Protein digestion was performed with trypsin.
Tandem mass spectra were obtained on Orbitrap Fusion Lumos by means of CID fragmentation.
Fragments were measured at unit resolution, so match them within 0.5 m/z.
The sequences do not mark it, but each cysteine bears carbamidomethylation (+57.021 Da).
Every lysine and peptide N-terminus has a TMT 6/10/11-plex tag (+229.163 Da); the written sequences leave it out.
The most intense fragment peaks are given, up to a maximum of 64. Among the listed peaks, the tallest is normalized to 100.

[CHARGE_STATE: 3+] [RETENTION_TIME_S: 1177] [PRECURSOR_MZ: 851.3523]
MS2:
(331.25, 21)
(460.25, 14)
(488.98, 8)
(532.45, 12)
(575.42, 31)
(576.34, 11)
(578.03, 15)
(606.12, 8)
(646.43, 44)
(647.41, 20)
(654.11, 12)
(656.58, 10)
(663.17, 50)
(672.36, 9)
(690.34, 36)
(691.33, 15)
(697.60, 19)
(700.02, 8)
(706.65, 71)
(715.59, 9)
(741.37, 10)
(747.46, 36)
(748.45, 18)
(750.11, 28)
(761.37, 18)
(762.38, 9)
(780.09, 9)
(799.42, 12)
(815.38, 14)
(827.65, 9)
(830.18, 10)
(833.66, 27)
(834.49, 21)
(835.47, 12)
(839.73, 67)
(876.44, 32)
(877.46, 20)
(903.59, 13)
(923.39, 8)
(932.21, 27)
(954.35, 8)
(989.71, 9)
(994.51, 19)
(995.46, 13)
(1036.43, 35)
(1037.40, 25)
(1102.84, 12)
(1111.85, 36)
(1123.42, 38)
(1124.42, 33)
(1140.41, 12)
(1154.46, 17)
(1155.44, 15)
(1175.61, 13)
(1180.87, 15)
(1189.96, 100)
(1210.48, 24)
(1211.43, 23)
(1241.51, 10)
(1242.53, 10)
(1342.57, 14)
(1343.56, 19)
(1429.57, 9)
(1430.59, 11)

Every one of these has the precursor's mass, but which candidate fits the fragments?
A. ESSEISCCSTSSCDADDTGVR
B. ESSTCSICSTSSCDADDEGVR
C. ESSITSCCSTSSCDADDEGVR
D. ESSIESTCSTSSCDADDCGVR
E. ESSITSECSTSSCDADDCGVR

Final answer: C, ESSITSCCSTSSCDADDEGVR.

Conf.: 0.99
Peak assignments: y3 at 331.25, y4 at 460.25, y5 at 575.42, y5 isotope at 576.34, y11^2 at 606.12, b4 at 646.43, b4 isotope at 647.41, y12^2 at 656.58, b10-18^2 at 663.17, y6 at 690.34, y6 isotope at 691.33, y13^2 at 700.02, b11-18^2 at 706.65, b11^2 at 715.59, b5 at 747.46, b5 isotope at 748.45, y7 at 761.37, y7 isotope at 762.38, y14^2 at 780.09, y8 at 876.44, y8 isotope at 877.46, y16^2 at 903.59, b15^2 at 932.21, b16^2 at 989.71, b7 at 994.51, b7 isotope at 995.46, y9 at 1036.43, y9 isotope at 1037.40, b18^2 at 1111.85, y10 at 1123.42, y10 isotope at 1124.42, b8 at 1154.46, b8 isotope at 1155.44, b20^2 at 1189.96, y11 at 1210.48, b9 at 1241.51, b10 at 1342.57, b11 at 1429.57